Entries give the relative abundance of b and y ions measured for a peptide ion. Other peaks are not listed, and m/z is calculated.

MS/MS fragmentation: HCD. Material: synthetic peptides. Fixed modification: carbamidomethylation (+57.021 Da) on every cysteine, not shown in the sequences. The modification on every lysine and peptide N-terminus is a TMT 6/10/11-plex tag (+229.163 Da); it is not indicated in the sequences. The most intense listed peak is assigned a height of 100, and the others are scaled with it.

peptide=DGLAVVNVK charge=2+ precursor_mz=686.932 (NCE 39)
345.197  64 (b1)
376.276  90 (y1)
402.219  50 (b2)
475.344  31 (y2)
515.303  64 (b3)
586.340  100 (b4)
589.387  45 (y3)
685.408  67 (b5)
688.456  36 (y4)
784.477  28 (b6)
787.524  14 (y5)
858.561  14 (y6)
898.520  25 (b7)
971.645  2 (y7)
997.588  9 (b8)
1028.667  8 (y8)

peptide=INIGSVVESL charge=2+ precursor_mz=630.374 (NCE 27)
132.102  15 (y1)
219.134  55 (y2)
343.254  3 (b1)
348.177  12 (y3)
447.245  6 (y4)
457.297  27 (b2)
570.381  5 (b3)
627.403  6 (b4)
714.435  26 (b5)
813.503  100 (b6)
912.572  66 (b7)
1041.614  49 (b8)
1128.646  3 (b9)

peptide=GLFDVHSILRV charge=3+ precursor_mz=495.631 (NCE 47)
274.187  4 (y2)
287.192  24 (b1)
362.727  4 (y6++)
387.271  5 (y3)
400.276  38 (b2)
500.355  6 (y4)
547.344  20 (b3)
587.388  37 (y5)
662.371  100 (b4)
724.446  8 (y6)
761.440  5 (b5)

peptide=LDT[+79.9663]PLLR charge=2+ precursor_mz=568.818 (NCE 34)
175.119  34 (y1)
288.203  12 (y2)
343.254  9 (b1)
401.287  1 (y3)
458.281  25 (b2)
498.340  100 (y4)
639.295  5 (b3)
679.354  1 (y5)
849.432  4 (b5)
962.516  2 (b6)

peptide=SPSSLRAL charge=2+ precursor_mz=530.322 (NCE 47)
132.102  22 (y1)
203.139  12 (y2)
317.202  77 (b1)
359.240  17 (y3)
414.255  5 (b2)
429.256  17 (b6++)
472.324  5 (y4)
501.287  40 (b3)
559.356  9 (y5)
588.319  100 (b4)
646.388  11 (y6)
701.403  21 (b5)
743.441  36 (y7)